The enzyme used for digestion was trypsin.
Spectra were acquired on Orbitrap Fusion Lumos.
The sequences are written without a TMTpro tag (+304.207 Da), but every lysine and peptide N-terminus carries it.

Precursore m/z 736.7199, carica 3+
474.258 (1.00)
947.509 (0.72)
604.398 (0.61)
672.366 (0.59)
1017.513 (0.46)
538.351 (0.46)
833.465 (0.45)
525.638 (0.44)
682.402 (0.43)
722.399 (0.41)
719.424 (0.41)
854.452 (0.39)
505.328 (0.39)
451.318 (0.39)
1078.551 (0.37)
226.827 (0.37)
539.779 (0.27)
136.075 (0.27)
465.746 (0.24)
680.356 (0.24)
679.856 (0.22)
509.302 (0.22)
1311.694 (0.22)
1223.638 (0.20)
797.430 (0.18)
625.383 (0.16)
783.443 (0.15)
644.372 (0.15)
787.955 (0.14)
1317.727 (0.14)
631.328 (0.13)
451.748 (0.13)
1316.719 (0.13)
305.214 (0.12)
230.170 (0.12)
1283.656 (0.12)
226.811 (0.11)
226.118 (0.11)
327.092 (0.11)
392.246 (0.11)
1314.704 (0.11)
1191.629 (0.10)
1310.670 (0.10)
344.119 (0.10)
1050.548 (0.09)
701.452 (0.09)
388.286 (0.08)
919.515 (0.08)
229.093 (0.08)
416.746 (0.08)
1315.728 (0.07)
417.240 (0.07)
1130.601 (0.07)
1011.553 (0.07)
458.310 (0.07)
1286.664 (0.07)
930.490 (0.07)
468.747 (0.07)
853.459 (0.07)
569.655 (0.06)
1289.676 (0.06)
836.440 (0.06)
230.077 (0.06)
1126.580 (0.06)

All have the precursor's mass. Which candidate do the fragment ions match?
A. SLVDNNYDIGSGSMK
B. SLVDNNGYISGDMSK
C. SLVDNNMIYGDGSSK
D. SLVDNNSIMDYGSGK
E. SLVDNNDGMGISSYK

Candidate C. Matches among the b and y ions: 8 for A, 9 for B, 17 for C, 10 for D and 8 for E.

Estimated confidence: almost certain, 99%
Peak identities:
ion	m/z
b6	947.509
b3	604.398
y7	1017.513
y2	538.351
b5	833.465
y4	682.402
b4	719.424
y6	854.452
b2	505.328
y1	451.318
b7	1078.551
imm(Y)	136.075
y5	797.430
y3	625.383
y9 2+	631.328
intact tag	305.214
b1	392.246
b8	1191.629
DNN internal	344.119
a7	1050.548
a6	919.515
NN internal	229.093
y8	1130.601
b6-NH3	930.490
y6-H2O	836.440
DN internal	230.077